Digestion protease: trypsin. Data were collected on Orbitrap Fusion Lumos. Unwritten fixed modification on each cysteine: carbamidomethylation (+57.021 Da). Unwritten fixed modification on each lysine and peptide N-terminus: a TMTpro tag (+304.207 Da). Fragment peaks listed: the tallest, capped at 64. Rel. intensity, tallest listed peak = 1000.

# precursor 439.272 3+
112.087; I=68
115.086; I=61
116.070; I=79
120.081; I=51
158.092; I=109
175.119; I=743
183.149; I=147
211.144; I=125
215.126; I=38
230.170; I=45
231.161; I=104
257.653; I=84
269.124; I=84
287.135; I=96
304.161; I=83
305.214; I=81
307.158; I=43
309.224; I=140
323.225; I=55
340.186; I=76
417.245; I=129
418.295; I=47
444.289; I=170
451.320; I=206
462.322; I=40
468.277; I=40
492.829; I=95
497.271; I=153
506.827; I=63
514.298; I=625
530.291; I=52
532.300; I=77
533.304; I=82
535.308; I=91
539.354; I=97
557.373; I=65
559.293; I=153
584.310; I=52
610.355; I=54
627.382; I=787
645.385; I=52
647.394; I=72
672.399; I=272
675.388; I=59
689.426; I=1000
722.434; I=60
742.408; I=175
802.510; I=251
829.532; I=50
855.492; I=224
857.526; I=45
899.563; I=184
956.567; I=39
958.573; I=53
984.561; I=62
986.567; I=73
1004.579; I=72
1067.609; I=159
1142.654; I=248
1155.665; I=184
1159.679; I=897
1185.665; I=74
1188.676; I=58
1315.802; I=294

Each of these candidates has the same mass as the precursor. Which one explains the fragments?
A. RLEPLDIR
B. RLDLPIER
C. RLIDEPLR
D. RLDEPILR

Candidate B. Matched b and y ions stand at 4 for A, 13 for B, 7 for C and 6 for D.

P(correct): 99%
Matched peaks: y1 (175.12); y2 (304.16); y3 (417.25); y4 (514.30); y4++ (257.65); y5 (627.38); y6 (742.41); y7 (855.49); b1++ (231.16); b3 (689.43); b4 (802.51); b5 (899.56); b6++ (506.83); y1-NH3 (158.09); y2-NH3 (287.14); y4-NH3 (497.27); y5-NH3 (610.36); b2-NH3 (557.37); b3-NH3 (672.40); precursor (1315.80); internal-LP-CO (183.15); internal-LP (211.14); internal-PIE (340.19); Imm-R-NH3 (112.09); intact tag (305.21)